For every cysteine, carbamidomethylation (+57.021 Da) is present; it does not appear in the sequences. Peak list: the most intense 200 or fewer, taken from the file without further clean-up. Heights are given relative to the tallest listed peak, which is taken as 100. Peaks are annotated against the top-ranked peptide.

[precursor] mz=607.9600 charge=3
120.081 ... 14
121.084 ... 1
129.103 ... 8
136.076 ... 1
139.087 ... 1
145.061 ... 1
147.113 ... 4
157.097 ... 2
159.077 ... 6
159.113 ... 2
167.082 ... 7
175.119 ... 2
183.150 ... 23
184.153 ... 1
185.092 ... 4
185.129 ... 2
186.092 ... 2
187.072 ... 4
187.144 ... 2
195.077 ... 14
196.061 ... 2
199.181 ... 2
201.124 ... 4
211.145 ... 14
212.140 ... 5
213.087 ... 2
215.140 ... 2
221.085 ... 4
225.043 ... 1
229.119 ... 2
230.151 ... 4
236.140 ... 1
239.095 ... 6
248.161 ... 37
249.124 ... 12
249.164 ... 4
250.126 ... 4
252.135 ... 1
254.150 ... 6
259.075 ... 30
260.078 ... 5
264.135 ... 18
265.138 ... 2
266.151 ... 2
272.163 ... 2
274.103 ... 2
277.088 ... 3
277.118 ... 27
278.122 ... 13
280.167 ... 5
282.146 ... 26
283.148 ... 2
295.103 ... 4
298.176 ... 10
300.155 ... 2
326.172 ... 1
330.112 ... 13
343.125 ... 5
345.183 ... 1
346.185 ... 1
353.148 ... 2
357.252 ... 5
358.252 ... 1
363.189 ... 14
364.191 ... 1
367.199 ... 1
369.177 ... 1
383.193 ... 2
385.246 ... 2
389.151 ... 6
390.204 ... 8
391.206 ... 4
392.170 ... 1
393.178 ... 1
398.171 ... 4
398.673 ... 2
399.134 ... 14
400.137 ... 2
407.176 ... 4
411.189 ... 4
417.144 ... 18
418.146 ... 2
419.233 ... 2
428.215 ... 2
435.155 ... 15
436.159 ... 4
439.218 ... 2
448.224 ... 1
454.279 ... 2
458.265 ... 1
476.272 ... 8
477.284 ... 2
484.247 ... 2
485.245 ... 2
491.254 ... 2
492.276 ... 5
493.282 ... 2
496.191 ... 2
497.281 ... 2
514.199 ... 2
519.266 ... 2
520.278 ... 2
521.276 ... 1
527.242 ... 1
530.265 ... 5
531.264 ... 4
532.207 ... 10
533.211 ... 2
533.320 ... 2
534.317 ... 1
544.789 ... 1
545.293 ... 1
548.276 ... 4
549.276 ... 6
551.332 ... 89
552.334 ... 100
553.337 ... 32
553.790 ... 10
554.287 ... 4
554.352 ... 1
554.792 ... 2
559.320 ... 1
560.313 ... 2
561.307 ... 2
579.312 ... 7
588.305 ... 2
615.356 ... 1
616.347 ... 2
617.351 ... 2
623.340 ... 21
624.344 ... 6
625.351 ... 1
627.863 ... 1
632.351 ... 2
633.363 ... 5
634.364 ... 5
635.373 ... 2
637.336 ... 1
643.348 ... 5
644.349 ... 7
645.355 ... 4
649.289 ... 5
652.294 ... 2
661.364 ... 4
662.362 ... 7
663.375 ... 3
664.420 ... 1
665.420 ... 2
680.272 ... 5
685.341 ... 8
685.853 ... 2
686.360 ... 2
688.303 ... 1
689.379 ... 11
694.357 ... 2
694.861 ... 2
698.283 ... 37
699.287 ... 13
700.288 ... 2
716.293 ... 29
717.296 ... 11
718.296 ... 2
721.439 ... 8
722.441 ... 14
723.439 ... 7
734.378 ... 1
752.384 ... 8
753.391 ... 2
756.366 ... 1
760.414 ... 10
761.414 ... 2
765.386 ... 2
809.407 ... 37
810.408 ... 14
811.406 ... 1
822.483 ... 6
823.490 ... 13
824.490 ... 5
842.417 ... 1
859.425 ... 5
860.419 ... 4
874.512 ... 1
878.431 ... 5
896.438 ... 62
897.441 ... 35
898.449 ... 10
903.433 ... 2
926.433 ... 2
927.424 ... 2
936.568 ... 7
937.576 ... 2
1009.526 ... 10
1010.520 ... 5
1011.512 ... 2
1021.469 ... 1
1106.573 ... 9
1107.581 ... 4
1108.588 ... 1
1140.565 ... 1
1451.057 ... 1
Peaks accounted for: 147.113: y1+ +K, 248.161: y2+ +T, 363.189: y3+ +D, 476.272: y4+ +L, 623.340: y5+ +F, 752.384: y6+ +E, 809.407: y7+ +G, 896.438: y8+ +S, 1009.526: y9+ +L, 1106.573: y10+ +P, 553.790: y10++, 694.357: y13++ +PPS, 277.088: b2+ +EM[Oxidation], 435.155: b4+ +AS, 532.207: b5+ +P, 716.293: b7+ +PS, 926.433: b9+ +PL, 129.103: y1-H2O+, 230.151: y2-H2O+, 458.265: y4-H2O+, 734.378: y6-H2O+, 878.431: y8-H2O+, 544.789: y10-H2O++, 588.305: y11-H2O++, 685.853: y13-NH3++, 213.087: b2-CH4SO+, 259.075: b2-H2O+, 330.112: b3-H2O+, 417.144: b4-H2O+, 514.199: b5-H2O+, 652.294: b7-CH4SO+, 698.283: b7-H2O+, 688.303: a7+, 264.135: internal SPP-H2O, 274.103: internal SGE, 280.167: internal SPL-H2O, 282.146: internal SPP, 298.176: internal SPL, 369.177: internal SPPS, 390.204: internal EFL, 579.312: internal PPSPLS, 120.081: imm(F), 121.084: imm(F) isotope, 249.164: y2+ isotope, 260.078: b2-H2O+ isotope, 265.138: internal SPP-H2O isotope, 283.148: internal SPP isotope, 364.191: y3+ isotope, 391.206: internal EFL isotope, 418.146: b4-H2O+ isotope, 436.159: b4+ isotope, 533.211: b5+ isotope, 545.293: y10-H2O++ isotope, 554.287: y10++ isotope, 554.792: y10++ 2nd isotope, 624.344: y5+ isotope, 625.351: y5+ 2nd isotope, 686.360: y13-NH3++ isotope, 694.861: y13++ isotope, 699.287: b7-H2O+ isotope, 700.288: b7-H2O+ 2nd isotope, 717.296: b7+ isotope, 718.296: b7+ 2nd isotope, 753.391: y6+ isotope, 810.408: y7+ isotope, 811.406: y7+ 2nd isotope, 897.441: y8+ isotope, 898.449: y8+ 2nd isotope, 1107.581: y10+ isotope, 1108.588: y10+ 2nd isotope
Peptide call: EM[Oxidation]ASPPSPLSGEFLDTK - 99%
Modified residues: oxidation on M2; Molecular formula: C79H124N18O29S; Precursor mass error: +4.4 ppm; Matched intensity: 47%; Cleavages seen: 13 of 16; Neutral mass: 1820.858 Da; Order not shown by the fragments: E1-M2, A3-S4, P6-S7

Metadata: Species sampled: Homo sapiens. enzyme=trypsin. Fragmentation by HCD.